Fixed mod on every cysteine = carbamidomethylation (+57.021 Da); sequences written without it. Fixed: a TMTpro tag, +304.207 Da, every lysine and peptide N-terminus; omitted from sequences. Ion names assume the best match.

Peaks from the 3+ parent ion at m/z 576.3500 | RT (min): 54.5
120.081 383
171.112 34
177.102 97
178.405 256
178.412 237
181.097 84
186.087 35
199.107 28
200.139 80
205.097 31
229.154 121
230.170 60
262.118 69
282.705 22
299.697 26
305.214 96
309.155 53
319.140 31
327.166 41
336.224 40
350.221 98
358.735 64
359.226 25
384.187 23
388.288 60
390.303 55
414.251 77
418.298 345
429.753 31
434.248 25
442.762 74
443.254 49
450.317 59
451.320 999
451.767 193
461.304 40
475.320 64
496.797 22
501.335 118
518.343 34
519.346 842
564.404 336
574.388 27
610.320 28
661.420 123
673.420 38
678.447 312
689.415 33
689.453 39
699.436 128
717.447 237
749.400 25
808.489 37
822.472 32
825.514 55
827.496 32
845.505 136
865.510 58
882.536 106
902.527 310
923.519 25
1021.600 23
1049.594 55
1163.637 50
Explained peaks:
- y1+, 451.320
- y2+, 564.404
- y2++, 282.705
- y3+, 678.447
- y4+, 825.514
- y5+, 882.536
- b1+, 418.298
- b2+, 519.346
- b4+, 717.447
- b5+, 845.505
- b6+, 902.527
- b7+, 1049.594
- b8+, 1163.637
- y3-NH3+, 661.420
- y4-NH3+, 808.489
- y5-NH3+, 865.510
- b2-H2O+, 501.335
- b4-H2O+, 699.436
- b5-H2O+, 827.496
- a1+, 390.303
- a4+, 689.453
- a7+, 1021.600
- internal-TP-CO, 171.112
- internal-GF-CO, 177.102
- internal-TP-H2O, 181.097
- internal-QG, 186.087
- internal-TP, 199.107
- internal-GF, 205.097
- internal-FN, 262.118
- internal-PTQ-H2O, 309.155
- internal-GFN, 319.140
- internal-PTQ, 327.166
- internal-PTQG, 384.187
- imm(F), 120.081
- whole tag, 305.214
Leading candidate: ITPTQGFNIK, probability 99%
Mods: only the fixed ones
Chemical formula: C67[13C]14H133N15[15N]4O21
Precursor mass error: +0.4 ppm
Bonds covered: 8 of 9
Protein match: ADP-ribosylation factor-like protein 3 (ARL3, P36405)
Location: 45-54
Cleavage: one end was not made by the enzyme
Order not fixed by the main ion series: P3-T4

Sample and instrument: The sample material stems from Homo sapiens. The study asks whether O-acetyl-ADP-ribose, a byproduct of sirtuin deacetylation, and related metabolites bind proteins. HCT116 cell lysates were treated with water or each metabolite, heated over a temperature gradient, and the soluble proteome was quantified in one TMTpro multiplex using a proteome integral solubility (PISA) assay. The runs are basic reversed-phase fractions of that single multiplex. Sample details: strain: HCT116; material: cell lysate; extract: soluble fraction after 48-58 °C heat gradient; multiplexed treatments: water control, O-acetyl-ADP-ribose, ADP-ribose, nicotinamide, NAD, AMP (1 mM each). The proteins underwent trypsin digestion. Recorded with HCD fragmentation (instrument: Orbitrap Fusion Lumos).